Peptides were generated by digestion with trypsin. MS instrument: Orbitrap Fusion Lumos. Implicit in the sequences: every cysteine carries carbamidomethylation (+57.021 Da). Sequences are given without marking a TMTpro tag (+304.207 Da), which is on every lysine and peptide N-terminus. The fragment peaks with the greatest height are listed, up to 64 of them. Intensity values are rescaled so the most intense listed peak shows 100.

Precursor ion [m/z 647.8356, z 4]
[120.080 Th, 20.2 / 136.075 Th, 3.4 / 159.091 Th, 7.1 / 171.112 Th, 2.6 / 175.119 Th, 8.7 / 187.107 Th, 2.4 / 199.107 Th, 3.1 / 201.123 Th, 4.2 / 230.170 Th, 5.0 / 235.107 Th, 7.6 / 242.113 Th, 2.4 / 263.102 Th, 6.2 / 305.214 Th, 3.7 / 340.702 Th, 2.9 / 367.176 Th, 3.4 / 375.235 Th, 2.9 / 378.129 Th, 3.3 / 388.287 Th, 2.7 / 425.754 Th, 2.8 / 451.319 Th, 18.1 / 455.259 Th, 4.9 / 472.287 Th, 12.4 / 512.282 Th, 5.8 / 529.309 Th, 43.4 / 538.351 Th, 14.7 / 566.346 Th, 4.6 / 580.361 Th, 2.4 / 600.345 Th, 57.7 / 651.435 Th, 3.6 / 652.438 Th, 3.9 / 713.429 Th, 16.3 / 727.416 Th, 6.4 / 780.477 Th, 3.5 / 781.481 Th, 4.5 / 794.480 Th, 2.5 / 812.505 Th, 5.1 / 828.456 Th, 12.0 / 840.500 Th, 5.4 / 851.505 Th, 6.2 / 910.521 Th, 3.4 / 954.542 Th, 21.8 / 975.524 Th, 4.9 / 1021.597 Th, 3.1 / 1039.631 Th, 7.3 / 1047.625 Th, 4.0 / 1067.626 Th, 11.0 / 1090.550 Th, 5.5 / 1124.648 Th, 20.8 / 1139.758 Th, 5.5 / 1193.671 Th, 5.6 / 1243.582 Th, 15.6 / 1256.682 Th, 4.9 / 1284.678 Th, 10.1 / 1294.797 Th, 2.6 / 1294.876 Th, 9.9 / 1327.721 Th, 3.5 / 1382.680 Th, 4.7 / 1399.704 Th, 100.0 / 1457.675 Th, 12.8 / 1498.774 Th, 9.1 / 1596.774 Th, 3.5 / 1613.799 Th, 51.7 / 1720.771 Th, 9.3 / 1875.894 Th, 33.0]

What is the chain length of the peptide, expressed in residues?
It contains 20 residues.

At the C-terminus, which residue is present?
R = arginine.

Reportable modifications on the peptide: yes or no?
No reportable modification.

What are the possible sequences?
REHINLGCDVDFDIAGPSIR (firm)

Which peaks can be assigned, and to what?
Imm-F (120.080) | internal LG (171.112) | y(1) (175.119) | internal SI (201.123) | internal DF-CO (235.107) | internal GPS (242.113) | internal DF (263.102) | tag ion (305.214) | y(3) (375.235) | internal DFD (378.129) | y(4)-NH3 (455.259) | y(4) (472.287) | y(5)-NH3 (512.282) | y(5) (529.309) | y(6) (600.345) | y(7) (713.429) | b(3) (727.416) | a(4) (812.505) | y(8) (828.456) | b(4) (840.500) | b(5) (954.542) | y(9) (975.524) | a(6) (1039.631) | b(6) (1067.626) | y(10) (1090.550) | b(7) (1124.648) | a(8) (1256.682) | b(8) (1284.678) | b(9)-NH3 (1382.680) | b(9) (1399.704) | b(10) (1498.774) | b(11)-NH3 (1596.774) | b(11) (1613.799) | b(13) (1875.894)

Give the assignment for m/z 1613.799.
The annotation at m/z 1613.799 is b(11), which stands for the first 11 residues (REHINLGCDVD), charge 1+.

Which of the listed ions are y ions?
y1, y3, y4, y5, y6, y7, y8, y9 and y10.